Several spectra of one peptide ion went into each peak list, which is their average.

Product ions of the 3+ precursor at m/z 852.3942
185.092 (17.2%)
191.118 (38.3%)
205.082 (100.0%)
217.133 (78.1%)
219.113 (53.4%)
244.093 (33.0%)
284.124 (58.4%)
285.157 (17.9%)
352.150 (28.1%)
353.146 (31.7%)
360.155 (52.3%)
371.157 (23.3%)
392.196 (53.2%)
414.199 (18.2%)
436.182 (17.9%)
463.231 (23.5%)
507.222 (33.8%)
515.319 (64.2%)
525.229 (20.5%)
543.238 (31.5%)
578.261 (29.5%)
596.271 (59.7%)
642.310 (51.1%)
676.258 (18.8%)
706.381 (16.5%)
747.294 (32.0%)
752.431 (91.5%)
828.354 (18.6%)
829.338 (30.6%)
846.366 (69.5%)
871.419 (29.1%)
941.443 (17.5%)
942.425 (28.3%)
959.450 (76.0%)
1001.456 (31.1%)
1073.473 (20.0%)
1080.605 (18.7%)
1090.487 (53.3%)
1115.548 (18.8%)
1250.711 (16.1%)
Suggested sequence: GINESDMVLMPDASTAVIDPFFAD
Confidence: good
Modifications: none
Formula: C112H171N25O39S2
Theoretical neutral mass: 2554.1607 Da
Bonds covered: 9 of 23
Order not fixed by the main ion series: G1-N3, S5-M7, P11-D19, P20-F21, A23-D24
Peak identities:
- y2, 205.082
- PDA internal, 284.124
- b3, 285.157
- y3, 352.150
- DPF internal, 360.155
- PDAS internal, 371.157
- PFF internal, 392.196
- b4, 414.199
- PFFA internal, 463.231
- DPFF internal, 507.222
- PDASTA internal, 543.238
- y5-H2O, 578.261
- y5, 596.271
- b7, 747.294
- b8-H2O, 828.354
- b8-NH3, 829.338
- b8, 846.366
- b9-H2O, 941.443
- b9-NH3, 942.425
- b9, 959.450
- b10-NH3, 1073.473
- b10, 1090.487

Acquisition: The biological source of the sample is Escherichia coli. Fragmentation was carried out by HCD.